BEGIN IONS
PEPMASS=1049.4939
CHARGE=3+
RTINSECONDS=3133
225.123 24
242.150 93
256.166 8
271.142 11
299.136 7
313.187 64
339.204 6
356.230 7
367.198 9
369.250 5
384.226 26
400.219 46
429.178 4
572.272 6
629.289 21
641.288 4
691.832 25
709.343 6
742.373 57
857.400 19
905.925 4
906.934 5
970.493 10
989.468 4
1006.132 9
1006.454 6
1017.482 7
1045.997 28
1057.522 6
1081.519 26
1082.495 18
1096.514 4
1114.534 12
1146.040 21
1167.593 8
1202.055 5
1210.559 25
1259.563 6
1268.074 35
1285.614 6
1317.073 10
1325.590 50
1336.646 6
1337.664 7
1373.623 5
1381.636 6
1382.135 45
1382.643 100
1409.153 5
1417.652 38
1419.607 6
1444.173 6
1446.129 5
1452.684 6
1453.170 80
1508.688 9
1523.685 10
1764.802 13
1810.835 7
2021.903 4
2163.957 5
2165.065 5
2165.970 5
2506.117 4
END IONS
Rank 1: LQAALDDEEAGGR[Label:13C(6)15N(4)]PAMEPGNGSLDLGGDSAGR[Label:13C(6)15N(4)] (confidence 99%)
PTMs: a heavy SILAC label on R13 and a heavy SILAC label on R32; Calculated mass: 3145.4485 Da; Intensity explained: 87%; Cleavages seen: 23 of 31; Residues the ladder does not order: L1-Q2, G12-R13, P14-E17, G19-N20, G27-D28, G31-R32
Annotated peaks: 225.123: b2-NH3; 242.150: b2; 256.166: int. AAL; 271.142: int. QAA; 313.187: b3; 356.230: a4; 367.198: b4-NH3; 384.226: b4; 400.219: y4; 572.272: y6; 629.289: y7; 691.832: y15++; 742.373: y8; 857.400: y9; 905.925: y19++; 970.493: y10; 1017.482: y21++; 1045.997: y22++; 1057.522: y11; 1081.519: y23++; 1096.514: y12-H2O; 1114.534: y12; 1146.040: y24++; 1202.055: y25-NH3++; 1210.559: y25++; 1259.563: y26-NH3++; 1268.074: y26++; 1285.614: y14; 1317.073: y27-NH3++; 1325.590: y27++; 1336.646: b13; 1373.623: y28-NH3++; 1382.135: y28++; 1382.643: y15; 1409.153: b29-NH3++; 1417.652: b29++; 1444.173: b30-H2O++; 1453.170: b30++; 1508.688: y31-NH3++; 1764.802: b17; 1810.835: y19

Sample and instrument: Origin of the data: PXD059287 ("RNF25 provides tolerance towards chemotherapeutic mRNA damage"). This sample is of Homo sapiens origin. The sample: strain: HAP1; material: cells; dose: 5 µM; time: 4 hours; extract: diGly (ubiquitin remnant) peptide enrichment. Proteolytic enzyme: trypsin. Peptides were fragmented with HCD and the spectra were recorded on Q Exactive Plus.